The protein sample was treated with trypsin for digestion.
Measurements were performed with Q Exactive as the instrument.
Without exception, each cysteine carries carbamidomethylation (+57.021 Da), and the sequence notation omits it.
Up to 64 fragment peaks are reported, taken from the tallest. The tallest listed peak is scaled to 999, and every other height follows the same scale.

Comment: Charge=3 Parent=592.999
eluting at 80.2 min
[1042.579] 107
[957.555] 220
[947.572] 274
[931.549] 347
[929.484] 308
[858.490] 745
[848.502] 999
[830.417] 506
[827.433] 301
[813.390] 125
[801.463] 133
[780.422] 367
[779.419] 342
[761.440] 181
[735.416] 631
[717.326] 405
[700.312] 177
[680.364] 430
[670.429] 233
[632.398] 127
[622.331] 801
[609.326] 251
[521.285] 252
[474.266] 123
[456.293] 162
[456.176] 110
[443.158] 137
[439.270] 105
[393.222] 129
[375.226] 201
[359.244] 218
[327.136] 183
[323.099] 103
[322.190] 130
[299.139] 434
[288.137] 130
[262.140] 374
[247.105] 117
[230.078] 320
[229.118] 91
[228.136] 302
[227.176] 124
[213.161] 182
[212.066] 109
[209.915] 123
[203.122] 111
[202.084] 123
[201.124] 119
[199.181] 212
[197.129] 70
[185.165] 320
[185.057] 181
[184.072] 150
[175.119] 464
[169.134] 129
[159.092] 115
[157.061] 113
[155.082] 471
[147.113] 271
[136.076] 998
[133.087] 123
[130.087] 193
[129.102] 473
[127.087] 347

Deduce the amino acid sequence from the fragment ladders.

At charge 3+, a precursor m/z of 592.999 gives a neutral mass of 1775.975 Da.

y ions in order from the C-terminus, measured from water plus a proton (19.018):
y1 175.119: +156.101 = R
y2 322.190: +147.071 = F
y3 393.222: +71.032 = A
y4 521.285: +128.063 = Q
y5 622.331: +101.046 = T
y6 735.416: +113.085 = L/I
y7 848.502: +113.086 = L/I
y8 947.572: +99.070 = V
From the last y ion up to MH+: 829.41 = a gap that this step does not resolve

b-ion series, N-terminus onward, starting at 1.007 (a proton):
b 717.326: +716.319 = a gap that this step does not resolve
b 830.417: +113.091 = L/I
b 929.484: +99.067 = V
b 1042.579: +113.095 = L/I

Combined: <716.319>LVLLTQAFR. These steps give only the mass of each gap. Each L may be isoleucine.

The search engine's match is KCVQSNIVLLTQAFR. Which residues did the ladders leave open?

KC(cam)VQSN accounts for the 716.319 gap (calc. 716.328).
Calculated mass 1775.972 Da; observed 1775.975 Da.

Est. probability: 99%
Explained peaks:
- y1, 175.119
- y2, 322.190
- y3, 393.222
- y4, 521.285
- y5, 622.331
- b6-NH3, 700.312
- b6, 717.326
- y6, 735.416
- b7-NH3, 813.390
- b7, 830.417
- y7, 848.502
- b8, 929.484
- y8, 947.572
- b9, 1042.579